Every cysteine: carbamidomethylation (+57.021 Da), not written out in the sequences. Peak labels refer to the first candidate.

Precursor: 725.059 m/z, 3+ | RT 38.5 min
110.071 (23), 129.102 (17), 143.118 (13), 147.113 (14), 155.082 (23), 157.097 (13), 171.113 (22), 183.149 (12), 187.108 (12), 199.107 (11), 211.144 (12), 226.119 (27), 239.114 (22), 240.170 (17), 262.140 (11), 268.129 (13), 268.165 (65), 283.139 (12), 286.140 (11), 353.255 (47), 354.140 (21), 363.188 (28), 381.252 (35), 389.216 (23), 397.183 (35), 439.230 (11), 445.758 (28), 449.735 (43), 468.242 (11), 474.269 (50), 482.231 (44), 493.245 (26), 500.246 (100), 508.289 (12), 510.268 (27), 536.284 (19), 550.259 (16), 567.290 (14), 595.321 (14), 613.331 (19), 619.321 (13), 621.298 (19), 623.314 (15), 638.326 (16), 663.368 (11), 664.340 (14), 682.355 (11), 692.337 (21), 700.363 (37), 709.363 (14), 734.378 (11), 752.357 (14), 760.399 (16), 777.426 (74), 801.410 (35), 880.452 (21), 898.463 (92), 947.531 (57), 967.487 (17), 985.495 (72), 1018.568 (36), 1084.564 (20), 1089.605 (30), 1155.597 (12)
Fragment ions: 110.071 is immonium H; 129.102 is y1-18; 143.118 is LG-28 internal; 147.113 is y1; 171.113 is LG internal; 183.149 is a2; 187.108 is VS internal; 199.107 is PT internal; 211.144 is b2; 226.119 is PQ internal; 239.114 is HT internal; 240.170 is a3; 262.140 is y2; 268.129 is SPT-18 internal; 268.165 is b3; 283.139 is PQG internal; 286.140 is SPT internal; 353.255 is a4; 354.140 is HTD internal; 363.188 is y3; 381.252 is b4; 397.183 is PQGN internal; 439.230 is TSIH internal; 449.735 is y8^2+; 482.231 is y4-18; 500.246 is y4; 510.268 is PQGNL internal; 536.284 is PTSIH internal; 567.290 is PQGNLG internal; 595.321 is y5-18; 613.331 is y5; 682.355 is y6-18; 700.363 is y6; 760.399 is b8-17; 777.426 is b8; 801.410 is y7; 880.452 is y8-18; 898.463 is y8; 947.531 is b10; 967.487 is y9-18; 985.495 is y9; 1018.568 is b11; 1084.564 is y10; 1089.605 is b12; 1155.597 is y11
Ranked matches:
  PLGIPQGNLGAAVSPTSIHTDK: 0.55
  LPGIPQGNLGAAVSPTSIHTDK: 0.20
  other: 0.25
These differ by one swap of neighbours.

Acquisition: Sample details: run type: standard. Fragmentation: HCD. No biological sample was used; the peptides were synthesised.